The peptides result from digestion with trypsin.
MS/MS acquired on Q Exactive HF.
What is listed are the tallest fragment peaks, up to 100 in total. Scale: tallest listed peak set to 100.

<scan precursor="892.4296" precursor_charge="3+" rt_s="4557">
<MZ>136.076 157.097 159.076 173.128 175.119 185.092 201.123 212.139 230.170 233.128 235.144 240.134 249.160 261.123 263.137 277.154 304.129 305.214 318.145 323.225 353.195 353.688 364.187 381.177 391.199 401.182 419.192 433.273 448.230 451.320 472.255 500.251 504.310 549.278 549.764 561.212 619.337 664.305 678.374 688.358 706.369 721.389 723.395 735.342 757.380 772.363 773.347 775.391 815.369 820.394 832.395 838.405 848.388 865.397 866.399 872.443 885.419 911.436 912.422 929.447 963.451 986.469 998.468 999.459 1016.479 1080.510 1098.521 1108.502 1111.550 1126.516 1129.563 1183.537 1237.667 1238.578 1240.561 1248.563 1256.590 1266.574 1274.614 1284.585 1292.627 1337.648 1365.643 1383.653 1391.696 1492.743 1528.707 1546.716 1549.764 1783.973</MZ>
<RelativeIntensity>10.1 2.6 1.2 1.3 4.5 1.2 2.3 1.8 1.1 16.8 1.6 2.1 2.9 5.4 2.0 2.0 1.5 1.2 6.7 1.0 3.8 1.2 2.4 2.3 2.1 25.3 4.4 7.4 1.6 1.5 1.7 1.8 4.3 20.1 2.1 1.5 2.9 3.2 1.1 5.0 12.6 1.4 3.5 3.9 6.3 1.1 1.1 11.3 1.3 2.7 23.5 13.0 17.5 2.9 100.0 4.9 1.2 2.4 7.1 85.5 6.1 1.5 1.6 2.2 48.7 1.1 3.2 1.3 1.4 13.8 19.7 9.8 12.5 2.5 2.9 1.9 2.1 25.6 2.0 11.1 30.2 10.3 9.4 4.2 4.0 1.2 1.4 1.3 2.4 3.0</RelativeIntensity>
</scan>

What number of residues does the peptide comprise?
It has 21 residues.

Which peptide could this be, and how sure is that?
[+304.2071]-QADSC[+57.0215]PYGTVYLSPPADTSWR (firm)

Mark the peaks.
866.399	b5
929.447	y8
1016.479	y9
1292.627	y11
1266.574	b9-H2O
832.395	y7
549.278	y4
1129.563	y10
848.388	b5-H2O
233.128	int. PY-CO
1126.516	b7
838.405	a5
706.369	b4
775.391	y14(2+)
1284.585	b9
136.076	immonium Y
1183.537	b8
1365.643	b10-H2O
433.273	b1
912.422	y8-NH3
318.145	int. PYG
963.451	b6
261.123	int. PY
688.358	b4-H2O
175.119	y1
419.192	int. PYGT
504.310	b2
1383.653	b10
1391.696	y12
735.342	y6
664.305	y5
1098.521	a7
249.160	int. YL-CO
619.337	b3
157.097	int. SP-CO
911.436	y8-H2O
1549.764	y14
364.187	int. TVY
201.123	int. TV
381.177	int. PPAD
999.459	y9-NH3
1256.590	a9
277.154	int. YL
1274.614	y11-H2O
263.137	int. VY
448.230	y3
235.144	int. VY-CO
998.468	y9-H2O
1111.550	y10-H2O
1528.707	b11-H2O
1108.502	b7-H2O
1546.716	b11
815.369	y7-NH3
173.128	int. TV-CO
159.076	int. GT
1492.743	y13
185.092	int. SP
305.214	cleaved tag
678.374	a4

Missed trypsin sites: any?
None.

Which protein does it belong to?
CREB-regulated transcription coactivator 1 (Crtc1, Q157S1), residues 127 to 147; number of other genes with the same peptide: 1.

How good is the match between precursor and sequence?
Since the calculated m/z is 892.4292, the error works out to +0.4 ppm.